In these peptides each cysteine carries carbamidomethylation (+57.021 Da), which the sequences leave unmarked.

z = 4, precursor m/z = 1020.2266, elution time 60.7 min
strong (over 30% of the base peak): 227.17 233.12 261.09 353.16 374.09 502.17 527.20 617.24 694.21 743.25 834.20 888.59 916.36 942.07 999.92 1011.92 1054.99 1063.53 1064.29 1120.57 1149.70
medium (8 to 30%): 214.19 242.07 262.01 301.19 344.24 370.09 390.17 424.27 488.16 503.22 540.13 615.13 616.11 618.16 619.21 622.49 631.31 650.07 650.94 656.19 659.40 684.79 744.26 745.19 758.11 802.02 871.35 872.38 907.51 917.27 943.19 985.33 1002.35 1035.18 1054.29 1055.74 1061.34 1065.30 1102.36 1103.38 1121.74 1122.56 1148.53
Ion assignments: 261.09 -> y3, 390.17 -> y4, 527.20 -> y5, 656.19 -> y6, 743.25 -> y7, 871.35 -> y8, 942.07 -> y17^2, 999.92 -> y18^2, 1063.53 -> y19^2, 227.17 -> b2, 615.13 -> b5, 916.36 -> b8, 1102.36 -> b9, 872.38 -> y8 isotope, 917.27 -> b8 isotope
Peptide: LLSDWEGDWQSVYPYLQDGTLDEVFSYKSEHEGGK - 99%
Modified residues: none | Formula: C185H261N43O62 | Error: +4.4 ppm | Explained intensity: 27% | Species: Bacillus subtilis | Measured neutral mass: 4076.877 Da | Order not fixed by the main ion series: S3-W5, E6-D8, Q10-L16, G19-Y27, G33-K35

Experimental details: Biological source: Bacillus subtilis subsp. subtilis NCIB 3610 = ATCC 6051 = DSM 10. The sample: strain: NCIB 3610; material: pellicle biofilm cells; time: 28 h. Digestion: trypsin. How were the ions fragmented? By HCD. MS2 resolution: low (0.5 m/z tolerance).